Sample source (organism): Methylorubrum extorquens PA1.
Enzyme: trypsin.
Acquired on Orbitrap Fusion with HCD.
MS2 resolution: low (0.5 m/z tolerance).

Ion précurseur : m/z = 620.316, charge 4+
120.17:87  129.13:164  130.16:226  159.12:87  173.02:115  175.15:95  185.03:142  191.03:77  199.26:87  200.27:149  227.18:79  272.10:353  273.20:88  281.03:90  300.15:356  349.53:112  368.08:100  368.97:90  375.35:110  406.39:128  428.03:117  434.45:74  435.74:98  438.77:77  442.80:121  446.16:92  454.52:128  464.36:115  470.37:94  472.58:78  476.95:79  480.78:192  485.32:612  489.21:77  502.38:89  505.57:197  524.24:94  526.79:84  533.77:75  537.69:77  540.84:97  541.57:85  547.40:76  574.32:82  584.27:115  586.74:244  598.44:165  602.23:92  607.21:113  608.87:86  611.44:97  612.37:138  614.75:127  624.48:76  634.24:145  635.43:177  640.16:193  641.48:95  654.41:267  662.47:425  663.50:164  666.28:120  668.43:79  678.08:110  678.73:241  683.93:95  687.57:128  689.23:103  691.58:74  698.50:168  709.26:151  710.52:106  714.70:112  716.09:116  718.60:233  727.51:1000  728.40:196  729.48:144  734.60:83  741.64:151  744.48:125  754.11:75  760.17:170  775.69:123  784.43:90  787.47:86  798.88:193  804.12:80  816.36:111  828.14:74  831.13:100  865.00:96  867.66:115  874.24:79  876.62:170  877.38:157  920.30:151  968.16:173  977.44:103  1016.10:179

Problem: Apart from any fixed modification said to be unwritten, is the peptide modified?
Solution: No, nothing to report.

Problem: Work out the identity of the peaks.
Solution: immonium W 159.12 | a2 272.10 | b2 300.15 | y3 406.39 | y13(3+) 485.32 | y11(2+) 635.43 | y12(2+) 678.73 | y13(2+) or b6 727.51 | y14(2+) 784.43 | y16(2+) 876.62

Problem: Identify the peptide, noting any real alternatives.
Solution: WIILNSPSNPSGAAYTRDEMKK
Reliability: 99%

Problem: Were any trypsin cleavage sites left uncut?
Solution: The number of missed sites is 2: after R17 and K21.